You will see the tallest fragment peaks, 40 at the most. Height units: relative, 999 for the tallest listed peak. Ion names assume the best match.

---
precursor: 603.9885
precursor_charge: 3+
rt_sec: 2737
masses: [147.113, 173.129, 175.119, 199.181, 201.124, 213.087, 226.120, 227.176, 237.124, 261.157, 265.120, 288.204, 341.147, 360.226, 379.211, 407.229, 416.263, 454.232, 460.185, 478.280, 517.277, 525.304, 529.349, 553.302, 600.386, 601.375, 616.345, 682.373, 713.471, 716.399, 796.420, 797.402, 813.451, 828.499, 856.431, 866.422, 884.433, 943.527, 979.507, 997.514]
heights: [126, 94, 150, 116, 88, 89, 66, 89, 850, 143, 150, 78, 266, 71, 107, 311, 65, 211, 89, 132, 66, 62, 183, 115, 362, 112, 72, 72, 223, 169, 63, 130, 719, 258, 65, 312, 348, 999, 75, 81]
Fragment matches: y(1) 147.113, y(2) 261.157, int. PDQ 341.147, y(3) 360.226, b(4) 379.211, y(7)^2+ 407.229, int. LPDQ 454.232, b(5) 478.280, int. PDQLV 553.302, y(5) 601.375, b(7) 682.373, y(6) 716.399, y(7)-17 796.420, b(8) 797.402, y(7) 813.451, a(9) 856.431, b(9)-18 866.422, b(9) 884.433, b(10)-18 979.507, b(10) 997.514
Top candidate: LAGHVGFDSLPDQLVNK
Reliability: 0.99
Precursor mass error: +0.9 ppm; Backbone bonds with an ion: 11 of 16; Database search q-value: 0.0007; Neutral mass: 1808.944 Da; Residues the ladder does not order: L1-H4, G6-F7, Q13-L14

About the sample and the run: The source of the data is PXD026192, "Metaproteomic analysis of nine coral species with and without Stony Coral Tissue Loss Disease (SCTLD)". Sample details: organism: Meandrina meandrites; material: coral nubbin (tissue with skeleton). Digested with trypsin. MS instrument: Orbitrap Fusion Lumos.